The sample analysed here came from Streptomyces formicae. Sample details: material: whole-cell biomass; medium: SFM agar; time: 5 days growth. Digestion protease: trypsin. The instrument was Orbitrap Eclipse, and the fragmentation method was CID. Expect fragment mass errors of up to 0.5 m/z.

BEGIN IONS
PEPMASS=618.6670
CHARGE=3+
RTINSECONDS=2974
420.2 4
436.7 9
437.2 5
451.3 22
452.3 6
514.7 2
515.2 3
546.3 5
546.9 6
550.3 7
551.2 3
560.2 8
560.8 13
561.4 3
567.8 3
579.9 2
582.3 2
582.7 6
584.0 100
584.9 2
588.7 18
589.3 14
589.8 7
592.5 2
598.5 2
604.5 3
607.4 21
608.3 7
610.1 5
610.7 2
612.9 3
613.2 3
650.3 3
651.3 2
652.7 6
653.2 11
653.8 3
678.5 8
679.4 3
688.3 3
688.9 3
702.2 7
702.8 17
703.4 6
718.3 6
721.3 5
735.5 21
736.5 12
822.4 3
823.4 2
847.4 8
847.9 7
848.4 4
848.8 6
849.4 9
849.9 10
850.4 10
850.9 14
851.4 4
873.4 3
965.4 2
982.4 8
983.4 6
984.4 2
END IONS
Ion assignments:
ion	m/z
b1	420.2
y6++	436.7
y1	451.3
y1 isotope	452.3
y2	550.3
b7++	560.8
b8++	588.7
y3	607.4
y3 isotope	608.3
b3	650.3
b10++	653.2
y4	678.5
y4 isotope	679.4
b11++	702.8
b4	721.3
y5	735.5
y5 isotope	736.5
b5	822.4
b6	982.4
b6 isotope	983.4
Possible sequences:
1. (tmtpro)-DMVATC(cam)HGAGVK(tmtpro) (prob. 99%)
Chemical formula: C66[13C]14H134N18[15N]4O23S2 | Error: +0.4 ppm | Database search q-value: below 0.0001 | Protein: Alpha-amylase (KY5_2222, A0A291Q620) | Observed mass: 1852.979 Da